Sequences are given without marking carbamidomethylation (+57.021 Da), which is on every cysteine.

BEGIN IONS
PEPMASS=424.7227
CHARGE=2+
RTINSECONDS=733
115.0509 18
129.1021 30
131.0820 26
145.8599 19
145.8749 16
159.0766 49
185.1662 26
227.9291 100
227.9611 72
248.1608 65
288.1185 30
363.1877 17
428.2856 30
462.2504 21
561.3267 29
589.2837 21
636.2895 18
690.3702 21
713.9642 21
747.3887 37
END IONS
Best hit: TGEVVDTK
ID confidence: 0.99
Calculated monoisotopic mass: 847.4287 Da
Intensity explained: 49%
Cleavages seen: 6 of 7
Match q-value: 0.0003
Neutral mass: 847.431 Da
Order not shown by the fragments: T7-K8
Annotated peaks: 129.10 [y1-H2O]; 131.08 [a2]; 159.08 [b2]; 248.16 [y2]; 288.12 [b3]; 363.19 [y3]; 462.25 [y4]; 561.33 [y5]; 690.37 [y6]; 747.39 [y7]

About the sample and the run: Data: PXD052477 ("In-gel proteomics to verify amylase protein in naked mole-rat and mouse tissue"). The study's record names Mus musculus and Heterocephalus glaber. Tissue homogenized in RIPA, SDS-PAGE, gel bands (22-65 kDa) excised, reduced, alkylated, trypsin digested, StageTip cleanup; nanoLC C18 on Orbitrap Exploris 480 with FAIMS (-40/-60 V), DDA top 12. The sample: extract: in-gel tryptic digest. The proteins were cleaved with trypsin. MS/MS on Orbitrap Exploris 480, fragmentation by HCD.